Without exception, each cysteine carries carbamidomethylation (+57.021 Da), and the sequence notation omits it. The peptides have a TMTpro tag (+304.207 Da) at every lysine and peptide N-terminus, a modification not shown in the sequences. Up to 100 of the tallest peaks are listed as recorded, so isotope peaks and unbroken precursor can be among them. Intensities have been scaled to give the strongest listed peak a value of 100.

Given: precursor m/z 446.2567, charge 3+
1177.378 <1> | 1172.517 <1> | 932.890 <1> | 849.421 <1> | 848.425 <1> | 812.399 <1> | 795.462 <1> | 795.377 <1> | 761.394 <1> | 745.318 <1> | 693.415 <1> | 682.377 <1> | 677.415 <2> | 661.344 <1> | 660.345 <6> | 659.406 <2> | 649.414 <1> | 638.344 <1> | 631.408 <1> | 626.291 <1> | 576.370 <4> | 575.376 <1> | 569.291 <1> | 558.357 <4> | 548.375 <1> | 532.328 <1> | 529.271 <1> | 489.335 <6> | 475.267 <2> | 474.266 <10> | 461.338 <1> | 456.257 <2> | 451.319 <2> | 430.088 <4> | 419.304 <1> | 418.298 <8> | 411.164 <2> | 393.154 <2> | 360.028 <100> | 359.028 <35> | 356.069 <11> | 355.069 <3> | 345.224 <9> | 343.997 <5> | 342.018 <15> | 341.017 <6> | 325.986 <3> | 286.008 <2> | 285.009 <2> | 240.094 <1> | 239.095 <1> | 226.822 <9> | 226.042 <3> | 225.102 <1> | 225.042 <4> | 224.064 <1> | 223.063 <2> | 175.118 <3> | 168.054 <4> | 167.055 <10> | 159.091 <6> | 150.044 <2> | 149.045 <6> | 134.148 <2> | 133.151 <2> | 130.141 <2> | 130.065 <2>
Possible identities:
1. LASTWEGIR: 99%
Modifications: only the fixed ones
Chemical formula: C54[13C]7H98N14[15N]2O17
Theoretical neutral mass: 1335.7471 Da
Order taken from the database: G7-I8
Peak labels:
474.266 y4
345.224 y3
418.298 b1
159.091 imm(W)
660.345 y5
489.335 b2
558.357 b3-H2O
576.370 b3
175.118 y1
659.406 b4-H2O
456.257 y4-H2O
133.151 tag reporter
677.415 b4
130.141 tag reporter
134.148 tag reporter
475.267 y4+i
761.394 y6
848.425 y7
419.304 b1+i
461.338 a2
548.375 a3
661.344 y5+i
849.421 y7+i

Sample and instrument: Digest: trypsin. MS instrument: Orbitrap Fusion Lumos.